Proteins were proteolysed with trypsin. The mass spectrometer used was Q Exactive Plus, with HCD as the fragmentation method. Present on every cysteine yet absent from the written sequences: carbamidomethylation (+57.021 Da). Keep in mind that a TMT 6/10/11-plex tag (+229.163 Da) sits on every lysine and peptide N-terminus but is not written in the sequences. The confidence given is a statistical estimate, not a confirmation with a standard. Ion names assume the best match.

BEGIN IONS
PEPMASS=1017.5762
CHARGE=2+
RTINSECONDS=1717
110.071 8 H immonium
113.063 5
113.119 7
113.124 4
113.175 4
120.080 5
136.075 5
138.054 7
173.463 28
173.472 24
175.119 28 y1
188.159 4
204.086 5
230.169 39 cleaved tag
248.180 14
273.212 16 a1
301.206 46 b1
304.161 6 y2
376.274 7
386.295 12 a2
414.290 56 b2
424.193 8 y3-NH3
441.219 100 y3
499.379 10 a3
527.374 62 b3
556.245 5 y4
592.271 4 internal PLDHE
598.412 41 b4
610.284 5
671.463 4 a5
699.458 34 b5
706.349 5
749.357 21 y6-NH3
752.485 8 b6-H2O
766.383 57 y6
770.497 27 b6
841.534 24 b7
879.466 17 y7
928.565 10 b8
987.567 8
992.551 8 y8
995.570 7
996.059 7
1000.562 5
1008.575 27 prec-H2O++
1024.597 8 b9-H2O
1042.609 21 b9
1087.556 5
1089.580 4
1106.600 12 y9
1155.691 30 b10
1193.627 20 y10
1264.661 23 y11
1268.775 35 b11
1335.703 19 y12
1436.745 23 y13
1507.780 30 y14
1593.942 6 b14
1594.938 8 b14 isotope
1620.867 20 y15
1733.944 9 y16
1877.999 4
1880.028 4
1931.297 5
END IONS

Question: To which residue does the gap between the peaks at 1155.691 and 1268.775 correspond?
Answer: Peak-to-peak difference 113.084; matches leucine or isoleucine (L/I), residue mass 113.084.

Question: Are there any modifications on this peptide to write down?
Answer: No modifications to list.

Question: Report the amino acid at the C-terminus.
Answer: Arginine, R.

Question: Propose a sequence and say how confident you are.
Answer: ALLATAASNIIPLDHER
Est. probability: 0.99